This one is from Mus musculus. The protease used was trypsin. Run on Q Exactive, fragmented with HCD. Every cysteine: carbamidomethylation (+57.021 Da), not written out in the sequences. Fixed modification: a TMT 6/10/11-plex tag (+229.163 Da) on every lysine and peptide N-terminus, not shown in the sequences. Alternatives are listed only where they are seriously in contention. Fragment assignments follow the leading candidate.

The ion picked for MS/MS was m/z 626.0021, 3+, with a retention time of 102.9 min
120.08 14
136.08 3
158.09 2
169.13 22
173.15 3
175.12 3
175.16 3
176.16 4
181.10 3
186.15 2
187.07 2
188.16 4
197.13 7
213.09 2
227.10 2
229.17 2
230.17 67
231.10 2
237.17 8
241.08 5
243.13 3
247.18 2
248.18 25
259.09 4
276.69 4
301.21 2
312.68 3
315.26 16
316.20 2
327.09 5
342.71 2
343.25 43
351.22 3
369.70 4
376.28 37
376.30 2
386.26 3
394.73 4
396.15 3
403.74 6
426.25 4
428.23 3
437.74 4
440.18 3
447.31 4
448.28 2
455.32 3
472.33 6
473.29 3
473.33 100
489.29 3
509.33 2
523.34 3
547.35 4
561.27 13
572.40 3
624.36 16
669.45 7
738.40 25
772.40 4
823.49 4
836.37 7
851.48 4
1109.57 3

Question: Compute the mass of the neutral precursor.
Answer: That works out to 1874.984 Da: (m/z − 1.00728) × 3.

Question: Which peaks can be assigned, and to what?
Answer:
  376.28 y_1 +K
  473.33 y_2 +P
  237.17 y_2^2
  572.40 y_3 +V
  669.45 y_4 +P
  343.25 b_1 +I
  836.37 b_5
  455.32 y_2-H2O
  509.33 b_3-H3PO4
  624.36 b_4-H3PO4
  738.40 b_5-H3PO4
  851.48 b_6-H3PO4
  1109.57 b_8-H3PO4
  315.26 a_1
  169.13 internal PV-CO
  197.13 internal PV
  227.10 internal EP
  231.10 internal EE-CO
  241.08 internal EE-H2O
  243.13 internal LE
  259.09 internal EE
  230.17 cleaved tag

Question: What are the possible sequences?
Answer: IPS(ph)DNLEEPVPK
Reliability: very high, 99%